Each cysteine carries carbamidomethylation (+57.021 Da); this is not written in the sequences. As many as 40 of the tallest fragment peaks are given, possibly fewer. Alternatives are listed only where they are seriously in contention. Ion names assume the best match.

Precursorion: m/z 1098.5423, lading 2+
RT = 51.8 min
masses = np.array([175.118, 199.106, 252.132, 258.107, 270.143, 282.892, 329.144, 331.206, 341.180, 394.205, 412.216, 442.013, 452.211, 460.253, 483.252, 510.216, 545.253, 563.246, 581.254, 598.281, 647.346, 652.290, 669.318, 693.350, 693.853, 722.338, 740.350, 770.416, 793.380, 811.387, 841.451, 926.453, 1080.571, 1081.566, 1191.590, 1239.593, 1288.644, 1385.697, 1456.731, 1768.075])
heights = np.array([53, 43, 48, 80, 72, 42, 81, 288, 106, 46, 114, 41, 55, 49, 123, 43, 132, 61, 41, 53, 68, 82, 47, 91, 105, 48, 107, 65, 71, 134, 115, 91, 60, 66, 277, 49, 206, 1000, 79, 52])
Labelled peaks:
- 545.253: y5
- 926.453: y10
- 1191.590: y13
- 1288.644: y14
- 1385.697: y15
- 693.350: y15^2
- 1456.731: y16
- 258.107: b2
- 329.144: b3
- 598.281: b6
- 669.318: b7
- 740.350: b8
- 811.387: b9
- 510.216: b5-NH3
- 581.254: b6-NH3
- 652.290: b7-NH3
- 722.338: b8-H2O
- 793.380: b9-H2O
- 199.106: PT internal
- 252.132: APT-H2O internal
- 270.143: APT internal
- 341.180: APTA internal
- 412.216: PTAAA internal
- 460.253: PPPPA internal
- 483.252: PTAAAA internal
- 693.853: y15^2 M+1
Best match: QEAPTAAAAPPPPAPAAAAPADDK
Posterior probability: 0.90
Modifications: none; Theoretical neutral mass: 2195.0859 Da; Share of listed intensity explained: 76%; Protein's organism: Sparus aurata; Precursor neutral mass: 2195.070 Da

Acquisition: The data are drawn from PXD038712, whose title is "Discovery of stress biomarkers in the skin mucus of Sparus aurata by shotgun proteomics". Species sampled: Sparus aurata. Digestion of the proteins employed trypsin. The peptides were measured on Q Exactive.